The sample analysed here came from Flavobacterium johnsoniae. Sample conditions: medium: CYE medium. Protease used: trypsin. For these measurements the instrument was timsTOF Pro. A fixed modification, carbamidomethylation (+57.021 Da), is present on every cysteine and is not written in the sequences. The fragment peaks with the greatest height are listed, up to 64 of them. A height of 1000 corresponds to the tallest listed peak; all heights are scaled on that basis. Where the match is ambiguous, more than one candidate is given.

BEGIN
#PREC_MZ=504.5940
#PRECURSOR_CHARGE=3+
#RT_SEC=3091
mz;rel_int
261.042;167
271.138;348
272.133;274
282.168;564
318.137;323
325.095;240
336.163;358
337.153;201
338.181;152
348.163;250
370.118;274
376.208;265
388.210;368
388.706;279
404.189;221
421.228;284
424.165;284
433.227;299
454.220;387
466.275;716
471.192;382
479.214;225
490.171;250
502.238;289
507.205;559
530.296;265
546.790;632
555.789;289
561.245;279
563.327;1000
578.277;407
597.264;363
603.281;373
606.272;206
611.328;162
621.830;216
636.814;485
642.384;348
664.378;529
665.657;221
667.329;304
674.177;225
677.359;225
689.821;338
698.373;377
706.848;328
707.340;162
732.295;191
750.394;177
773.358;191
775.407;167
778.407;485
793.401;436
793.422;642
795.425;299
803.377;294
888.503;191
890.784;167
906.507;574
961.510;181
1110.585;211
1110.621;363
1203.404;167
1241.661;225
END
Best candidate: VNGMGFIETPYRK (0.99)
Mods: none
Calculated monoisotopic mass: 1510.7602 Da
Backbone bonds with an ion: 8 of 12
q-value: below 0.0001
Protein match: DNA-directed RNA polymerase subunit beta (rpoB, A5FIJ3)
Position in protein: 541-553
Order not shown by the fragments: N2-G3, G5-F6, Y11-K13
Fragment annotation:
271.138 b3
282.168 y4^2
388.210 y6-H2O^2
388.706 y6-NH3^2
466.275 y3
546.790 y9-H2O^2
563.327 y4
578.277 a6
606.272 b6
664.378 y5
706.848 y12^2
775.407 y6-H2O
793.422 y6
888.503 y7-H2O
906.507 y7
1110.585 y9